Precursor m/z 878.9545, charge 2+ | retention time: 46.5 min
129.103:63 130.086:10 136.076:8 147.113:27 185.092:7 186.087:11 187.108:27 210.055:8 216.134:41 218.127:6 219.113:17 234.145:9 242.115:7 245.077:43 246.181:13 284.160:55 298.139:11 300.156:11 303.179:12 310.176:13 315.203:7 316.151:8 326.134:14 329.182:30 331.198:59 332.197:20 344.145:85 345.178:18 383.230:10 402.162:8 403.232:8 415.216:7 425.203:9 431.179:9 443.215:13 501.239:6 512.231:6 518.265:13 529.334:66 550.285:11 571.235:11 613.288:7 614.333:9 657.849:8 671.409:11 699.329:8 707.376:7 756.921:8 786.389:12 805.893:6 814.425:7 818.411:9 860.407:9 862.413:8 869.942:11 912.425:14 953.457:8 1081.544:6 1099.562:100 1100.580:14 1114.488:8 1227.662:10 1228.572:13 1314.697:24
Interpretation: EDVVSKPTDDAAPK[+58.0055]VK, 75%; alternatively other, 25%
Precursor neutral mass: 1755.894 Da
Peak identities:
129.103 63 y1-H2O
130.086 10 y1-NH3
136.076 8 unassigned
147.113 27 y1
185.092 7 unassigned
186.087 11 unassigned
187.108 27 int VS
210.055 8 unassigned
216.134 41 int SK
218.127 6 unassigned
219.113 17 unassigned
234.145 9 unassigned
242.115 7 unassigned
245.077 43 b2
246.181 13 y2
284.160 55 int PK[+58.0055]
298.139 11 unassigned
300.156 11 unassigned
303.179 12 unassigned
310.176 13 unassigned
315.203 7 int VSK
316.151 8 a3
326.134 14 b3-H2O
329.182 30 unassigned
331.198 59 unassigned
332.197 20 unassigned
344.145 85 b3
345.178 18 unassigned
383.230 10 int PK[+58.0055]V
402.162 8 unassigned
403.232 8 unassigned
415.216 7 a4
425.203 9 b4-H2O
431.179 9 unassigned
443.215 13 b4
501.239 6 unassigned
512.231 6 b5-H2O
518.265 13 unassigned
529.334 66 y4
550.285 11 y10^2
571.235 11 int PTDDAA
613.288 7 unassigned
614.333 9 y11^2
657.849 8 y12^2
671.409 11 y6
699.329 8 unassigned
707.376 7 y13^2
756.921 8 y14^2
786.389 12 unassigned
805.893 6 b15^2
814.425 7 y15^2
818.411 9 unassigned
860.407 9 unassigned
862.413 8 unassigned
869.942 11 parent-H2O^2
912.425 14 unassigned
953.457 8 b9-H2O
1081.544 6 y10-H2O
1099.562 100 y10
1100.580 14 unassigned
1114.488 8 unassigned
1227.662 10 y11
1228.572 13 b12
1314.697 24 y12

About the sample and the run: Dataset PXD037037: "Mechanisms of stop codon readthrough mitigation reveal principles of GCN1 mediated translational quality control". Species listed for the study: Caenorhabditis elegans and Homo sapiens. Enzymatic digestion was performed using trypsin. Measured on Q Exactive HF (HCD).